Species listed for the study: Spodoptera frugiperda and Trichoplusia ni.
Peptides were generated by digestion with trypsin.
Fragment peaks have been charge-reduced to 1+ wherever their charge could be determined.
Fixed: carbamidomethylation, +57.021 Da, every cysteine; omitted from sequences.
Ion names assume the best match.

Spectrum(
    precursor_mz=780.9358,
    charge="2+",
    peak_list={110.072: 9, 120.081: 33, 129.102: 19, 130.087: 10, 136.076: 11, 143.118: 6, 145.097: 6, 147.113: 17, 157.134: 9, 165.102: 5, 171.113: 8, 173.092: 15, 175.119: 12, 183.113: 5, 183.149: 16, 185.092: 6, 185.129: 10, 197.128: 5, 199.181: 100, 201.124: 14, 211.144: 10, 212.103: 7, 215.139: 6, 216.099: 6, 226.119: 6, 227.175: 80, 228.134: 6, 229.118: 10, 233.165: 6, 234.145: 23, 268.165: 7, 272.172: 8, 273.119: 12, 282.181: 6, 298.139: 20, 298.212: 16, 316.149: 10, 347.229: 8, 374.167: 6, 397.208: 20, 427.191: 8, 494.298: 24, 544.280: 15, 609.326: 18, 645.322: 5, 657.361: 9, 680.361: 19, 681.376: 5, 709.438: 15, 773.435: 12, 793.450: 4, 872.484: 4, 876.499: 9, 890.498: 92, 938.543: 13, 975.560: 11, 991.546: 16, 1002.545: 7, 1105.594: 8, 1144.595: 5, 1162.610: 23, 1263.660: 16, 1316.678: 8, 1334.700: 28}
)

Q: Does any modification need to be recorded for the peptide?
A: No, none.

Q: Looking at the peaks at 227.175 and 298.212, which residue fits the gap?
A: They sit 71.037 apart, and that matches alanine (A) (residue mass 71.037).

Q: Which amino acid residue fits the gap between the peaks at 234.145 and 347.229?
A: Gap of 113.084 observed, consistent with residue mass 113.084 for leucine or isoleucine (L/I).

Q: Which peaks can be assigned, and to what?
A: y1 = 147.113 | y2 = 234.145 | y3 = 347.229 | y4 = 494.298 | y5 = 609.326 | y6 = 680.361 | y7 = 793.450 | y8 = 890.498 | y9 = 991.546 | y10 = 1105.594 | y11 = 1162.610 | y12 = 1263.660 | y13 = 1334.700 | b2 = 227.175 | b3 = 298.212 | y1-H2O = 129.102 | y1-NH3 = 130.087 | y8-H2O = 872.484 | y11-H2O = 1144.595 | y13-H2O = 1316.678 | a2 = 199.181 | internal AT-CO = 145.097 | internal LA-CO = 157.134 | internal AT = 173.092 | internal LS-H2O = 183.113 | internal PI-CO = 183.149 | internal LA = 185.129 | internal LS = 201.124 | internal PI = 211.144 | internal NT = 216.099 | internal TGN = 273.119 | internal PIA = 282.181 | internal TGNT = 374.167 | internal PIAD = 397.208 | internal PIADF = 544.280 | internal PIADFL = 657.361 | immonium F = 120.081

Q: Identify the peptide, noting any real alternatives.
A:
#1 LLATGNTPIADFLSK - confident, 99%

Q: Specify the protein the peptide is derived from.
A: RNA helicase (SFRICE_002475, A0A2H1VJZ5, Spodoptera frugiperda), residues 716 to 730 (shared; other genes: 1).

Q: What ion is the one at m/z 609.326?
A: The peak at m/z 609.326 is y5: the last 5 residues (DFLSK), charge 1+.